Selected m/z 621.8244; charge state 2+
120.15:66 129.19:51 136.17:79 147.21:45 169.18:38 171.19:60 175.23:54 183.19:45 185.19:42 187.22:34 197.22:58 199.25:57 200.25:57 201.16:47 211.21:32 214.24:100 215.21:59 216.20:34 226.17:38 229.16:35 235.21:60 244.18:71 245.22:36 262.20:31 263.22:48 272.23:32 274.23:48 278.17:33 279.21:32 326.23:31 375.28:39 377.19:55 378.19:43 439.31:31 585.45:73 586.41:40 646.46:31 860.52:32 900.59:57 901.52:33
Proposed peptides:
#1 VNEPSMPILDK, 0.99
Modifications: none; Formula: C54H91N13O18S; Error: +1.3 ppm; Share of listed intensity explained: 24%; Backbone bonds with an ion: 6 of 10; Source protein: Uncharacterized protein LOC409180 isoform X1 (LOC409180, A0A7M7IMH5); Protein's organism: Apis mellifera
Labelled peaks:
147.21 y1
262.20 y2
375.28 y3
585.45 y5
900.59 y8
214.24 b2
129.19 y1-H2O
326.23 b3-NH3
901.52 y8 13C

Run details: The sample comes from Apis mellifera. Recorded for this sample: material: hemocytes; extract: cell-surface tryptic shaving peptides. Digestion protease: trypsin. Fragment spectra were generated by HCD and measured on Orbitrap Exploris 240. Expect fragment mass errors of up to 0.5 m/z.